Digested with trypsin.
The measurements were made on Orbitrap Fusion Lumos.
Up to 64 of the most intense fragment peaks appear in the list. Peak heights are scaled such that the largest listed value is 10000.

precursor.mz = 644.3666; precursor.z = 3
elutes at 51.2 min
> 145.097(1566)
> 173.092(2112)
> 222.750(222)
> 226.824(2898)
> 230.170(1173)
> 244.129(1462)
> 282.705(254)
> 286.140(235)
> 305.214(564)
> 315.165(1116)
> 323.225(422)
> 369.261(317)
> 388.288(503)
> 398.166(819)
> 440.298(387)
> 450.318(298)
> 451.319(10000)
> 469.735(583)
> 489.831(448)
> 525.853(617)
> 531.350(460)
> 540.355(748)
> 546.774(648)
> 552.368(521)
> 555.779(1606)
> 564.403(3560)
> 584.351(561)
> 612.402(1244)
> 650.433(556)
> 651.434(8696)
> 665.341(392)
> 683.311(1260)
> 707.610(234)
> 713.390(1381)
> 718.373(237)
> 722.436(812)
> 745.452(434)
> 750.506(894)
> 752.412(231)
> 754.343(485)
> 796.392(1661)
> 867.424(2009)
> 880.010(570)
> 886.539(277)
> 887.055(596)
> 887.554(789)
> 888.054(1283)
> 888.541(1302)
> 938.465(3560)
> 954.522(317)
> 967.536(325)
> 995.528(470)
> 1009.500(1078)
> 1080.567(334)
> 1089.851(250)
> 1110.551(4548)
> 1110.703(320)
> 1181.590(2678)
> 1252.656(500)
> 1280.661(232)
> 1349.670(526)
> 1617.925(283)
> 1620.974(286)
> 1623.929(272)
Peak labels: 145.097 -> a2; 173.092 -> b2; 244.129 -> b3; 282.705 -> y2++; 286.140 -> int DAV; 305.214 -> tag ion; 315.165 -> b4; 398.166 -> int PGGAD; 451.319 -> y1; 546.774 -> b12-H2O++; 555.779 -> b12++; 564.403 -> y2; 584.351 -> b6; 651.434 -> y3; 713.390 -> b7; 750.506 -> y4; 880.010 -> y15++; 967.536 -> a11; 995.528 -> b11; 1110.551 -> b12; 1181.590 -> b13; 1252.656 -> a14; 1280.661 -> b14; 1349.670 -> b15-H2O
Ranking:
1. TAAAIREPGGADAVSLK[TMTpro] (0.99)
Modifications: a TMTpro tag on K17 | Calculated mass: 1930.0808 Da | Explained intensity: 60% | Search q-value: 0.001 | Protein match: Putative membrane protein with protease subunit (Bd2675, Q6MJU3) | Position in protein: 248-264 | Stretches of unproven order: T1-A2, I5-R6, P8-A11